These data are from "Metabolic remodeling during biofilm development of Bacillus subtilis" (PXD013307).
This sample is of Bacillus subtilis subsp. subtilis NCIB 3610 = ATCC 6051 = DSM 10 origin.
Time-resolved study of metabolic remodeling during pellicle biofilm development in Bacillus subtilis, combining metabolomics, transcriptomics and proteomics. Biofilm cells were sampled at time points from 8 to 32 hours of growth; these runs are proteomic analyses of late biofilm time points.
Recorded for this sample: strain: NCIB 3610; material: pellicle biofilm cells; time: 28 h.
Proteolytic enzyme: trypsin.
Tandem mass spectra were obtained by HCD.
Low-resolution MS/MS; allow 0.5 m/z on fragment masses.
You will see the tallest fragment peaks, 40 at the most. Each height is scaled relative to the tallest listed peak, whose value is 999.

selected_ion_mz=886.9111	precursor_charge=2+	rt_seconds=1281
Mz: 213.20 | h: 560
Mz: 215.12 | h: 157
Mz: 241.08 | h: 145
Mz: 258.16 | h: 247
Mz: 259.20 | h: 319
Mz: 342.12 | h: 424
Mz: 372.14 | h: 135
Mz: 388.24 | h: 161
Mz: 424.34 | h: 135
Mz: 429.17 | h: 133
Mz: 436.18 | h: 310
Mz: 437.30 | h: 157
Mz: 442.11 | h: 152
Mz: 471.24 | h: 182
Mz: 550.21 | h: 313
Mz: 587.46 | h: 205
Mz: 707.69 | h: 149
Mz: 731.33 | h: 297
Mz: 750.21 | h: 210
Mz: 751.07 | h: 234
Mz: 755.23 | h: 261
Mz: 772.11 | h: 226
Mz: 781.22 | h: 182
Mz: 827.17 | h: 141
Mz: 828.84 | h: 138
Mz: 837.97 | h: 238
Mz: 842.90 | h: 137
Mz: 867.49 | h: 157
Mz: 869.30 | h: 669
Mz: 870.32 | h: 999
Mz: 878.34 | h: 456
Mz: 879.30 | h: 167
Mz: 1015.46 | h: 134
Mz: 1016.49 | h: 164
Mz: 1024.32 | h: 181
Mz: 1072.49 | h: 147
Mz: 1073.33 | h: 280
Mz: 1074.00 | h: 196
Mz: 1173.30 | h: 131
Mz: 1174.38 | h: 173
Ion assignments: 436.18 = y3, 550.21 = y4, 750.21 = y6, 878.34 = y7, 1015.46 = y8, 1072.49 = y9, 587.46 = y10 2+, 213.20 = b2, 342.12 = b3, 471.24 = b4, 258.16 = y2-H2O, 879.30 = y7 13C
Matches:
#1 VLEEETGHQSLNC(+57.02)EK, probability 0.99
Calculated monoisotopic mass: 1771.8047 Da | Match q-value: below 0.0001 | Stretches of unproven order: V1-L2, S10-L11, C13-K15